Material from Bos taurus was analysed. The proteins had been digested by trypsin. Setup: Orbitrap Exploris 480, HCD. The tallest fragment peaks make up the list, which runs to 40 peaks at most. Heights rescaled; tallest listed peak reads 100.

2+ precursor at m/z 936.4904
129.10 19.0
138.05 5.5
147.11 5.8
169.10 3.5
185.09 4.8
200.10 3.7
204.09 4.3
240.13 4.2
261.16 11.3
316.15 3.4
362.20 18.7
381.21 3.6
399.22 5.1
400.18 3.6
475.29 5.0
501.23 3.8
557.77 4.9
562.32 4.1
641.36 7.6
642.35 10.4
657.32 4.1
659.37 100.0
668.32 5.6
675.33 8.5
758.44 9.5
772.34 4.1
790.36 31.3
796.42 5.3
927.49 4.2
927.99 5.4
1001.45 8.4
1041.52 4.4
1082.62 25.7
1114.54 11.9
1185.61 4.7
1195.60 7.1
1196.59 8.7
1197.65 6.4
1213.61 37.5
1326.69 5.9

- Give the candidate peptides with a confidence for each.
  ATSGTKEDPNLVPSITNK - 0.99

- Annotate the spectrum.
  147.11 → y1+
261.16 → y2+
362.20 → y3+
475.29 → y4+
562.32 → y5+
659.37 → y6+
758.44 → y7+
1082.62 → y10+
1197.65 → y11+
1326.69 → y12+
675.33 → b7+
790.36 → b8+
1001.45 → b10+
501.23 → b10++
1114.54 → b11+
557.77 → b11++
1213.61 → b12+
129.10 → y1-H2O+
641.36 → y6-H2O+
642.35 → y6-NH3+
400.18 → b5-H2O+
657.32 → b7-H2O+
772.34 → b8-H2O+
1195.60 → b12-H2O+
1196.59 → b12-NH3+
1185.61 → a12+
927.49 → p-H2O++
185.09 → int PS
399.22 → int PSIT
927.99 → p-H2O++ M+1

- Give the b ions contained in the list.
  b7, b8, b10, b11 and b12.

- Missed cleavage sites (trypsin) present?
  Uncut after K6; total 1.

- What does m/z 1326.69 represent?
  The ion observed at m/z 1326.69 is y12+. It represents the last 12 residues (EDPNLVPSITNK), charge 1+.